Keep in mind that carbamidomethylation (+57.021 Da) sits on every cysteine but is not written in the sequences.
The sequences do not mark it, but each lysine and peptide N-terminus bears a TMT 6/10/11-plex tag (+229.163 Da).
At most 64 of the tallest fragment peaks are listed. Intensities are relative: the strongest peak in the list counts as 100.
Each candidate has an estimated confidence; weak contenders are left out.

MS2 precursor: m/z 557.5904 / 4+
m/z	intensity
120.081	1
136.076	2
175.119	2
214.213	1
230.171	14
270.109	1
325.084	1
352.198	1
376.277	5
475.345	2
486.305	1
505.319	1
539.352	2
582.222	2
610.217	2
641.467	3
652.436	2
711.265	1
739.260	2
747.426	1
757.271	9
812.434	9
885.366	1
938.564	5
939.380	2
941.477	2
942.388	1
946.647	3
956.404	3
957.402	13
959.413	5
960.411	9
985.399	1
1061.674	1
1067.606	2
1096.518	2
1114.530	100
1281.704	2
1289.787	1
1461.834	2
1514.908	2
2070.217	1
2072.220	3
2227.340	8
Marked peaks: 376.277 is y1 +K; 475.345 is y2 +V; 946.647 is y4 +NK; 1061.674 is y5 +D; 1289.787 is y7 +EV; 1461.834 is y9 +GD; 938.564 is b7; 1067.606 is b8 +E; 1281.704 is b10 +VD; 539.352 is b3-NH3; 652.436 is b4-NH3; 2227.340 is precursor; 230.171 is intact tag
Candidate peptides:
1) RLGLPGDEVDNKVK (90%)
Chemical formula: C90[13C]12H174N23[15N]3O28 | Calculated monoisotopic mass: 2226.3305 Da | Share of listed intensity explained: 20% | Backbone bonds with an ion: 7 of 13 | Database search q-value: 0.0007 | Source protein: DNA-dependent protein kinase catalytic subunit (PRKDC, P78527) | Location: 2704-2717 | Order taken from the database: R1-P5, G6-D7, N11-K12

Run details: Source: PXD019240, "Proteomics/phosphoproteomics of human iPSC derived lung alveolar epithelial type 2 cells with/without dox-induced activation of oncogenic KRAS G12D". The sample is from Homo sapiens. The sample: strain: iPSC line with NKX2-1 GFP and SFTPC tdTomato reporters; material: iPSC-derived alveolar epithelial type 2 cells; genotype: doxycycline-inducible KRAS G12D in AAVS1; extract: whole proteome; tmt mix: doxycycline vs vehicle. Peptides were produced with trypsin as the protease. MS/MS acquired on Q Exactive HF-X. Fragment m/z values are singly charged equivalents where a charge could be assigned, and as recorded otherwise.